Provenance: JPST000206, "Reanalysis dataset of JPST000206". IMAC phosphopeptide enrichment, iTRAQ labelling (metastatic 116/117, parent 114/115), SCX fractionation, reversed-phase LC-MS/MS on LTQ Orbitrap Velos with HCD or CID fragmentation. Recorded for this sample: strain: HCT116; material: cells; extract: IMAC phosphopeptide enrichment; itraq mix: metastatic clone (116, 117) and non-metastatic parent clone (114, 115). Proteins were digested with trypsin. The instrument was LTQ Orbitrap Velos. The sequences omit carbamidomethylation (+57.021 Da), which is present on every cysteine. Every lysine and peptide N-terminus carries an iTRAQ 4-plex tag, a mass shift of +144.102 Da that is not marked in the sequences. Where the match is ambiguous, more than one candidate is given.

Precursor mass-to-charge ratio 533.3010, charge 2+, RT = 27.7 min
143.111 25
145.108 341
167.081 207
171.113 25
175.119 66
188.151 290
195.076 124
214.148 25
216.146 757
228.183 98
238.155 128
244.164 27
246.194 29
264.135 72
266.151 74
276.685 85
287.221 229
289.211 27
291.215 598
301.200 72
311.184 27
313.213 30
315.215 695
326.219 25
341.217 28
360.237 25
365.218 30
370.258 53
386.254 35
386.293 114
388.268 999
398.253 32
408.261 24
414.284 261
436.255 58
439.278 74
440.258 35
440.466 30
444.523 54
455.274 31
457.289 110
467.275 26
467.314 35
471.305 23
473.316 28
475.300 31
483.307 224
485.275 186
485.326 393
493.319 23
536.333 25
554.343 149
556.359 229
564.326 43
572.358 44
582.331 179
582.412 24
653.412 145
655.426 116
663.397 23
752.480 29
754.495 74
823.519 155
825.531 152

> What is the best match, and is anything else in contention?
AVVS(ph)PPK
Match confidence: very strong

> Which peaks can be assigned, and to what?
y1 at 291.22, y2 at 388.27, y3 at 485.33, b1 at 216.15, b2 at 315.22, b3 at 414.28, y2-H2O at 370.26, y4-H3PO4 at 554.34, y5-H3PO4 at 653.41, y6-H3PO4 at 752.48, b4-H3PO4 at 483.31, a1 at 188.15, a2 at 287.22, a3 at 386.29, whole tag at 145.11